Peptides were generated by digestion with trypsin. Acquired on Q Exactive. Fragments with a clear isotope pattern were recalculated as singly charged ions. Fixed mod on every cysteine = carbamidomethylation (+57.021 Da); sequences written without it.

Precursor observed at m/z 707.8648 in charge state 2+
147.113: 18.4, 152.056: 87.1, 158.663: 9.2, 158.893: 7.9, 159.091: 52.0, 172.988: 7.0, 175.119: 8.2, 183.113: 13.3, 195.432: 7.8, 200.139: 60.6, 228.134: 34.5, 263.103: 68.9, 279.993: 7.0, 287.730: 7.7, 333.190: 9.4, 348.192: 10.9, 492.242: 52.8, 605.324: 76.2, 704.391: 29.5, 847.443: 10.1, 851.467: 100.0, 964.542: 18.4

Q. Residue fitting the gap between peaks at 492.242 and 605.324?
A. The peaks are 113.082 apart, matching leucine or isoleucine (L/I) with residue mass 113.084.

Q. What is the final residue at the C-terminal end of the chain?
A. K (lysine).

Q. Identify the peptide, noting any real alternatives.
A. FDTSLFVLGSNSK
Posterior probability: 99%
Runners-up: none

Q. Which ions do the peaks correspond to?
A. y1 (147.113), y3 (348.192), y5 (492.242), y6 (605.324), y7 (704.391), y8 (851.467), y9 (964.542), b2 (263.103)

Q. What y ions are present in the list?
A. y1, y3, y5, y6, y7, y8 and y9.

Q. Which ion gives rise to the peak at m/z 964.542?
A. You are looking at y9 at m/z 964.542, which corresponds to the last 9 residues (LFVLGSNSK), charge 1+.